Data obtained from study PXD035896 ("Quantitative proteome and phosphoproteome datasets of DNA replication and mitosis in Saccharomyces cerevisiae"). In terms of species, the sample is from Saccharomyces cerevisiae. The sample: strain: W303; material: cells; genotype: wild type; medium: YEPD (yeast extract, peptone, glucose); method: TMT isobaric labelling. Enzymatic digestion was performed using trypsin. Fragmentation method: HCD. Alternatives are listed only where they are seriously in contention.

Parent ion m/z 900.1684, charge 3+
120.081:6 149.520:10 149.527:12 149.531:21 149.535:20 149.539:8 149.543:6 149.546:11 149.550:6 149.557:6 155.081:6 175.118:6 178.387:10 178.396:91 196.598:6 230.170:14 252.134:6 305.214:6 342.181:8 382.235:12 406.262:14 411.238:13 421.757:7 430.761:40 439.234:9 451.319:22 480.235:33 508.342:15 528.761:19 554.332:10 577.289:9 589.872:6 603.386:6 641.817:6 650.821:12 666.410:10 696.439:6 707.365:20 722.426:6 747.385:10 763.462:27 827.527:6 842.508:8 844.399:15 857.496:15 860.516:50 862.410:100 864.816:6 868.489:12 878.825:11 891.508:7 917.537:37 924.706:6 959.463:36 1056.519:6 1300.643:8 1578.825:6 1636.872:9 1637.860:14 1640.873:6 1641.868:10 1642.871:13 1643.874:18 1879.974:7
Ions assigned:
| m/z | ion |
|---|---|
| 120.08 | immonium F |
| 155.08 | internal-GP |
| 252.13 | internal-GPP |
| 305.21 | intact tag |
| 342.18 | internal-PPF |
| 382.24 | y5++ |
| 406.26 | b1+ |
| 421.76 | y6-H2O++ |
| 430.76 | y6++ |
| 439.23 | internal-PPPF |
| 451.32 | y1+ |
| 508.34 | y2+ |
| 554.33 | internal-PPFIV |
| 666.41 | y4+ |
| 747.39 | b4+ |
| 763.46 | y5+ |
| 842.51 | y6-H2O+ |
| 844.40 | b5-H2O+ |
| 860.52 | y6+ |
| 862.41 | b5+ |
| 917.54 | y7+ |
| 959.46 | b6+ |
| 1056.52 | b7+ |
| 1300.64 | b9+ |
Suggested sequence: (tmtpro)-TPEDDPPPFIVAVVGPPGTGK(tmtpro)
Probability: 0.99
Modified residues: a TMTpro tag on the N-terminus and a TMTpro tag on K21; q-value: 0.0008; Species: Saccharomyces cerevisiae; Measured neutral mass: 2697.483 Da; Residues the ladder does not order: P2-D4, P8-F9, I10-V14, G18-T19